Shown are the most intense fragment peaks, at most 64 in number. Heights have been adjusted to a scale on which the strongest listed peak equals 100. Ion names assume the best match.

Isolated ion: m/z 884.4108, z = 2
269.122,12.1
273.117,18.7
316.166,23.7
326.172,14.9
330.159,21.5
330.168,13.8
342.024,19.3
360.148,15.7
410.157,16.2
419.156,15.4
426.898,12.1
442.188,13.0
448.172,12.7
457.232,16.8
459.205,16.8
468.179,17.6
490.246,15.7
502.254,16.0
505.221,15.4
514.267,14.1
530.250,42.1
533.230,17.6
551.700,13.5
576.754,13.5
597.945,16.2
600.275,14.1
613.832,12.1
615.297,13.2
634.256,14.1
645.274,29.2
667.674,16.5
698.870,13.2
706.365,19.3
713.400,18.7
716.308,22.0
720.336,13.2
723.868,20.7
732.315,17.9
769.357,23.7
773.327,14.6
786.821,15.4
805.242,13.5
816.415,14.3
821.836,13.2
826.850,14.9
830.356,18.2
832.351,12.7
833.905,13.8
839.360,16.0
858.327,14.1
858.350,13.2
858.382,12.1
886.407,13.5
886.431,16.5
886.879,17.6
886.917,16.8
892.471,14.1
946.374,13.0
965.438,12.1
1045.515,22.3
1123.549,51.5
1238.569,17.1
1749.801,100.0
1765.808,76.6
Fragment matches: 330.168: b3 | 459.205: b4 | 490.246: y9 2+ | 502.254: a5 | 530.250: b5 | 645.274: b6 | 706.365: y6 | 732.315: b7 | 769.357: y15 2+ | 858.350: b9-H2O | 892.471: y8 | 1123.549: y11 | 1238.569: y12
Best match: TEVEADSGSSVM(ox)EAAIR (99%)
Molecular formula: C70H118N20O31S; Matched intensity: 24%; From protein: Ferredoxin, 2Fe-2S (BruAb1_1031, Q57DA3); Precursor neutral mass: 1766.807 Da; Stretches of unproven order: T1-E2, S10-V11, M12-R17

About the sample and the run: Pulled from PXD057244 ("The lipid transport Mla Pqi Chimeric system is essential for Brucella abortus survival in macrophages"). Sample source (organism): Brucella abortus. Sample details: material: cell lysate; extract: Strep-tag affinity pull-down of MpcA (MagStrep XT beads). Cleavage enzyme: trypsin. The instrument in this experiment was timsTOF Pro.